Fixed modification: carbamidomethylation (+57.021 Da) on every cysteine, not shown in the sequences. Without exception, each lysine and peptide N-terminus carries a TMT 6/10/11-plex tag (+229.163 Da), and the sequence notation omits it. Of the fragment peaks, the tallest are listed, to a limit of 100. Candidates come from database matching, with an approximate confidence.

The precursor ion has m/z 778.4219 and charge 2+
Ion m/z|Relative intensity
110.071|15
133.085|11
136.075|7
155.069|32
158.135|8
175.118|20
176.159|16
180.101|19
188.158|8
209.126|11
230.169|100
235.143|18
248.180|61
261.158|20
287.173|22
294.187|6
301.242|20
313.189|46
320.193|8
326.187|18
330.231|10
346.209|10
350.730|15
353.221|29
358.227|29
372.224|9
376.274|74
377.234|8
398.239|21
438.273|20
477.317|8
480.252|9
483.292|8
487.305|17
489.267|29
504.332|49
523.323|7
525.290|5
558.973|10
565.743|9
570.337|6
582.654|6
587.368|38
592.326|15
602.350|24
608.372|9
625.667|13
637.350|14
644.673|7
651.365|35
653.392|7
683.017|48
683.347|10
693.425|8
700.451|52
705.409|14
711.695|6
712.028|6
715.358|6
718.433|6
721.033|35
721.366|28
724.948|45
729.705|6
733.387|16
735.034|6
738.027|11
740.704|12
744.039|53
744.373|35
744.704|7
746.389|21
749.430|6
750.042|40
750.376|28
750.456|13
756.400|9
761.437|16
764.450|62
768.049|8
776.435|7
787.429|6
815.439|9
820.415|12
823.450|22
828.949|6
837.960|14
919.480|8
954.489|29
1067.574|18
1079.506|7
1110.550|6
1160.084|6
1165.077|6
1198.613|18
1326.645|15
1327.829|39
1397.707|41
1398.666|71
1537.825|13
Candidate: QMLMSVCTK
Match probability: 0.99
Mods: only the fixed ones; Theoretical neutral mass: 1554.8338 Da; Mass error: -2.9 ppm; Bonds covered: 8 of 8
Fragment ions:
mz,ion
230.169,intact tag
330.231,a1
358.227,b1
376.274,y1
477.317,y2
489.267,b2
602.350,b3
637.350,y3
733.387,b4
820.415,b5
823.450,y5
919.480,b6
954.489,y6
1067.574,y7
1198.613,y8

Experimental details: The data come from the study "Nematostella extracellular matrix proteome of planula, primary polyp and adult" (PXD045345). Biological source: Nematostella vectensis. Protease for the digest: trypsin. Measurements were performed with Q Exactive as the instrument.